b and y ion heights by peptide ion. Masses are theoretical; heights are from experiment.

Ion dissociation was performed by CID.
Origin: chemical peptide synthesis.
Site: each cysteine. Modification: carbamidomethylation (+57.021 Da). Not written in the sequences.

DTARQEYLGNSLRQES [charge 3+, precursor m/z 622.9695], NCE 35
picco 217.082: 61 = b_2 / picco 235.092: 33 = y_2 / picco 260.130: 6 = y_4^2 / picco 288.119: 8 = b_3 / picco 351.164: 37 = b_6^2 / picco 360.188: 21 = y_6^2 / picco 363.151: 67 = y_3 / picco 417.209: 69 = y_7^2
picco 432.696: 203 = b_7^2 / picco 444.220: 36 = b_4 / picco 445.720: 139 = y_8^2 / picco 489.238: 435 = b_8^2 / picco 502.262: 114 = y_9^2 / picco 517.749: 294 = b_9^2 / picco 519.252: 263 = y_4 / picco 574.770: 411 = b_10^2
picco 583.794: 99 = y_10^2 / picco 632.336: 230 = y_5 / picco 648.315: 63 = y_11^2 / picco 674.828: 175 = b_12^2 / picco 701.321: 174 = b_6 / picco 712.344: 141 = y_12^2 / picco 719.368: 167 = y_6 / picco 752.879: 610 = b_13^2
picco 790.395: 50 = y_13^2 / picco 816.908: 444 = b_14^2 / picco 825.913: 103 = y_14^2 / picco 833.411: 293 = y_7 / picco 864.385: 230 = b_7 / picco 876.437: 22 = y_15^2 / picco 881.429: 999 = b_15^2 / picco 890.433: 162 = y_8
picco 977.469: 219 = b_8 / picco 1003.517: 17 = y_9 / picco 1034.490: 89 = b_9 / picco 1148.533: 16 = b_10 / picco 1166.580: 3 = y_10 / picco 1235.565: 3 = b_11 / picco 1295.623: 1 = y_11

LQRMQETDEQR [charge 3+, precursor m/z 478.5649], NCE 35
picco 152.092: 2 = y_2^2 / picco 175.119: 23 = y_1 / picco 199.629: 9 = b_3^2 / picco 216.614: 3 = y_3^2 / picco 242.150: 126 = b_2 / picco 265.149: 31 = b_4^2 / picco 274.127: 96 = y_4^2 / picco 303.178: 232 = y_2
picco 324.651: 104 = y_5^2 / picco 329.179: 131 = b_5^2 / picco 389.172: 23 = y_6^2 / picco 393.700: 268 = b_6^2 / picco 398.251: 69 = b_3 / picco 432.220: 224 = y_3 / picco 444.224: 246 = b_7^2 / picco 453.202: 43 = y_7^2
picco 501.737: 149 = b_8^2 / picco 518.722: 51 = y_8^2 / picco 529.292: 75 = b_4 / picco 547.247: 433 = y_4 / picco 566.259: 99 = b_9^2 / picco 596.772: 999 = y_9^2 / picco 630.288: 50 = b_10^2 / picco 648.295: 444 = y_5
picco 657.350: 102 = b_5 / picco 660.802: 607 = y_10^2 / picco 777.337: 215 = y_6 / picco 786.393: 93 = b_6 / picco 887.440: 12 = b_7 / picco 905.396: 12 = y_7 / picco 1002.467: 7 = b_8 / picco 1036.436: 2 = y_8
picco 1131.510: 1 = b_9

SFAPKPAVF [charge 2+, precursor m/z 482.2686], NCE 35
picco 166.086: 339 = y_1 / picco 235.108: 606 = b_2 / picco 265.155: 35 = y_2 / picco 266.150: 4 = b_5^2 / picco 281.173: 5 = y_5^2 / picco 306.145: 582 = b_3 / picco 329.700: 36 = y_6^2 / picco 336.192: 2 = y_3
picco 350.195: 3 = b_7^2 / picco 365.218: 212 = y_7^2 / picco 399.729: 157 = b_8^2 / picco 403.198: 20 = b_4 / picco 433.245: 63 = y_4 / picco 438.753: 21 = y_8^2 / picco 531.293: 16 = b_5 / picco 561.340: 26 = y_5
picco 628.345: 2 = b_6 / picco 658.392: 999 = y_6 / picco 699.382: 43 = b_7 / picco 729.429: 846 = y_7 / picco 798.451: 763 = b_8 / picco 876.498: 1 = y_8

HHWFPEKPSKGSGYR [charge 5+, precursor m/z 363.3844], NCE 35
picco 138.066: 56 = b_2^2 / picco 154.406: 3 = b_3^3 / picco 175.119: 72 = y_1 / picco 198.106: 12 = y_3^2 / picco 203.429: 6 = b_4^3 / picco 223.122: 8 = y_6^3 / picco 231.106: 132 = b_3^2 / picco 241.622: 31 = y_4^2
picco 252.133: 12 = y_7^3 / picco 270.132: 14 = y_5^2 / picco 275.125: 487 = b_2 / picco 278.794: 316 = b_6^3 / picco 284.484: 798 = y_8^3 / picco 304.640: 369 = b_4^2 / picco 321.493: 143 = b_7^3 / picco 327.182: 82 = y_9^3
picco 334.180: 237 = y_6^2 / picco 338.182: 80 = y_2 / picco 353.843: 129 = b_8^3 / picco 370.196: 27 = y_10^3 / picco 377.696: 117 = y_7^2 / picco 382.854: 54 = b_9^3 / picco 395.204: 101 = y_3 / picco 417.688: 288 = b_6^2
picco 425.552: 20 = b_10^3 / picco 426.222: 999 = y_8^2 / picco 444.560: 90 = b_11^3 / picco 451.570: 411 = y_12^3 / picco 461.204: 344 = b_3 / picco 473.570: 24 = b_12^3 / picco 481.735: 117 = b_7^2 / picco 482.236: 61 = y_4
picco 490.270: 141 = y_9^2 / picco 492.577: 17 = b_13^3 / picco 513.597: 43 = y_13^3 / picco 530.262: 3 = b_8^2 / picco 539.257: 159 = y_5 / picco 546.932: 24 = b_14^3 / picco 554.791: 88 = y_10^2 / picco 559.283: 6 = y_14^3
picco 573.778: 3 = b_9^2 / picco 603.317: 84 = y_11^2 / picco 608.273: 225 = b_4 / picco 666.336: 1 = b_11^2 / picco 667.352: 25 = y_6 / picco 676.852: 4 = y_12^2 / picco 705.326: 3 = b_5 / picco 738.363: 1 = b_13^2
picco 754.384: 11 = y_7 / picco 834.368: 40 = b_6 / picco 838.421: 1 = y_14^2 / picco 851.437: 5 = y_8 / picco 962.463: 1 = b_7

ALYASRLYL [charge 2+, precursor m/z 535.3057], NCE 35
picco 185.128: 96 = b_2 / picco 295.165: 322 = y_2 / picco 326.195: 1 = y_5^2 / picco 331.685: 8 = b_6^2 / picco 348.192: 133 = b_3 / picco 388.227: 60 = b_7^2 / picco 408.249: 50 = y_3 / picco 419.229: 108 = b_4
picco 443.245: 574 = y_7^2 / picco 469.758: 999 = b_8^2 / picco 499.787: 18 = y_8^2 / picco 506.261: 36 = b_5 / picco 564.350: 63 = y_4 / picco 651.382: 249 = y_5 / picco 662.362: 105 = b_6 / picco 722.420: 302 = y_6
picco 775.446: 642 = b_7 / picco 885.483: 450 = y_7 / picco 938.509: 367 = b_8 / picco 998.567: 1 = y_8

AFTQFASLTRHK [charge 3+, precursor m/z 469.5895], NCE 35
picco 147.113: 5 = y_1 / picco 219.113: 97 = b_2 / picco 284.172: 3 = y_2 / picco 320.160: 15 = b_3 / picco 371.222: 61 = y_6^2 / picco 406.741: 16 = y_7^2 / picco 440.273: 47 = y_3 / picco 448.219: 13 = b_4
picco 480.275: 58 = y_8^2 / picco 541.320: 4 = y_4 / picco 544.304: 69 = y_9^2 / picco 594.828: 999 = y_10^2 / picco 595.287: 999 = b_5 / picco 630.828: 44 = b_11^2 / picco 654.405: 4 = y_5 / picco 666.325: 2 = b_6
picco 668.362: 45 = y_11^2 / picco 741.437: 1 = y_6 / picco 959.542: 1 = y_8

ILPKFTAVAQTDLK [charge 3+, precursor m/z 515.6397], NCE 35
picco 147.113: 1 = y_1 / picco 226.665: 7 = b_4^2 / picco 227.175: 157 = b_2 / picco 260.197: 34 = y_2 / picco 300.199: 1 = b_5^2 / picco 302.669: 13 = y_5^2 / picco 324.228: 2 = b_3 / picco 338.187: 63 = y_6^2
picco 350.723: 1 = b_6^2 / picco 375.224: 13 = y_3 / picco 386.242: 22 = b_7^2 / picco 387.721: 101 = y_7^2 / picco 423.240: 8 = y_8^2 / picco 435.776: 96 = b_8^2 / picco 452.323: 2 = b_4 / picco 471.295: 88 = b_9^2
picco 473.764: 5 = y_9^2 / picco 476.271: 59 = y_4 / picco 535.324: 20 = b_10^2 / picco 547.298: 3 = y_10^2 / picco 585.848: 28 = b_11^2 / picco 599.392: 1 = b_5 / picco 604.330: 125 = y_5 / picco 611.346: 3 = y_11^2
picco 643.361: 32 = b_12^2 / picco 659.872: 999 = y_12^2 / picco 675.367: 185 = y_6 / picco 699.903: 19 = b_13^2 / picco 700.439: 34 = b_6 / picco 716.414: 27 = y_13^2 / picco 771.476: 122 = b_7 / picco 774.436: 29 = y_7
picco 845.473: 5 = y_8 / picco 870.545: 56 = b_8 / picco 941.582: 10 = b_9 / picco 946.520: 1 = y_9 / picco 1093.589: 3 = y_10